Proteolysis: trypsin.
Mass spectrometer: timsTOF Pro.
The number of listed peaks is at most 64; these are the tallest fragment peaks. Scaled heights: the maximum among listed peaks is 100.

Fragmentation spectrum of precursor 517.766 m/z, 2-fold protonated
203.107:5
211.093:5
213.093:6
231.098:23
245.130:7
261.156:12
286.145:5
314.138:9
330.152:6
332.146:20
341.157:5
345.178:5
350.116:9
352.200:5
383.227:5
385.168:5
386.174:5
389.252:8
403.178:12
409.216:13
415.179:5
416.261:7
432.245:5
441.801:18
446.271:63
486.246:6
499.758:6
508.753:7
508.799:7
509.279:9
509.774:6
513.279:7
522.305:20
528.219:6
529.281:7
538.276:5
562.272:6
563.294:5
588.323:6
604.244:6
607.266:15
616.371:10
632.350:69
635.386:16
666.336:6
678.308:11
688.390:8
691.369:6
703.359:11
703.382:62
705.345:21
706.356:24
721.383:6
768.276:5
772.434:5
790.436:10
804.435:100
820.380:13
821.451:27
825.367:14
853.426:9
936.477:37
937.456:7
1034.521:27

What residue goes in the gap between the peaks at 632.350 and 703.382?
gap=71.032; residue=alanine (A); residue mass=71.037

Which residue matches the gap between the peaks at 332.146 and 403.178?
The peaks are 71.032 apart, matching alanine (A) with residue mass 71.037.

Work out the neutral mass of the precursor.
1033.517 Da, the result of (m/z minus 1.00728) times 2.

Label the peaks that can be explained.
y3 +LTR = 389.252; y4 +G = 446.271; y5 +W = 632.350; y6 +A = 703.382; y6++ = 352.200; y7 +T = 804.435; b2 +TE = 231.098; b3 +T = 332.146; b4 +A = 403.178; b3-H2O = 314.138; b4-H2O = 385.168; precursor-H2O++ = 508.753; precursor = 1034.521

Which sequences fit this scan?
1. TETAWGLTR [almost certain, 99%]